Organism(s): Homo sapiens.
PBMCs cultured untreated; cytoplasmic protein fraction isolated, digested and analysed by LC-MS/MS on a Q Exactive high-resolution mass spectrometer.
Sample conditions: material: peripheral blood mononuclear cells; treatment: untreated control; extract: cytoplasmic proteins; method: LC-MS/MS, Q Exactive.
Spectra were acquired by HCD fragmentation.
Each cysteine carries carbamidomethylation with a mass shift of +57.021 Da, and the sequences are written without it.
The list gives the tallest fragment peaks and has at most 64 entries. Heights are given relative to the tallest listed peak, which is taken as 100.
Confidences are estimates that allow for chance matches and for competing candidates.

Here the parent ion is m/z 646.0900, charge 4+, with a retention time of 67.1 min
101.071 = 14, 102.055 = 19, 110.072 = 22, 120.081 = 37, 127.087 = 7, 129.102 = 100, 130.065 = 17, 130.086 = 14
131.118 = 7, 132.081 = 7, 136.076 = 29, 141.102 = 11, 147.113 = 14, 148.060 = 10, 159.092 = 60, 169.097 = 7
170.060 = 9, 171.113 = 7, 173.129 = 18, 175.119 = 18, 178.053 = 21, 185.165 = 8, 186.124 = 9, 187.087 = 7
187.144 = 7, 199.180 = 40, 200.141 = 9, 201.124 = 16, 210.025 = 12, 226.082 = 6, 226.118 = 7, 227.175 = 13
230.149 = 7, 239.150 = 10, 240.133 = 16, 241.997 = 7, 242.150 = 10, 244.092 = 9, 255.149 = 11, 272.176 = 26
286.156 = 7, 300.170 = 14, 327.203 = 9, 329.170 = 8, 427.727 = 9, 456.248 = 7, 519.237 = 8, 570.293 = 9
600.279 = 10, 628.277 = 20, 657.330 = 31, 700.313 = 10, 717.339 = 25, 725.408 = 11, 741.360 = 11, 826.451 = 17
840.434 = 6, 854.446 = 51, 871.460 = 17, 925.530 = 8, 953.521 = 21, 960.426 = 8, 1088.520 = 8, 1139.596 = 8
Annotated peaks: y(1) +E (148.060), y(4) +KEN (519.237), y(6) +PT (717.339), y(8) +NE (960.426), y(9) +K (1088.520), b(2) +LL (227.175), b(6) (725.408), b(7) +E (854.446), b(7)^2+ (427.727), b(8) +V (953.521), b(9) +W (1139.596), y(2)-18 (244.092), y(6)-17 (700.313), y(10)-17^2+ (600.279), a(2) (199.180), a(7) (826.451), int. PTK (327.203), int. EPTK (456.248), imm Q (101.071), imm E (102.055), imm W (159.092)
Possible identities:
  LLNRNNEVWLIQKNEPTKENE - 0.99
PTMs: none
Formula: C112H181N33O37
Error: +0.5 ppm
Intensity explained: 36%
Bond coverage: 10 of 20
Residues whose order the peaks leave open: N3-N6, L10-Q12, N14-E15, P16-T17, K18-N20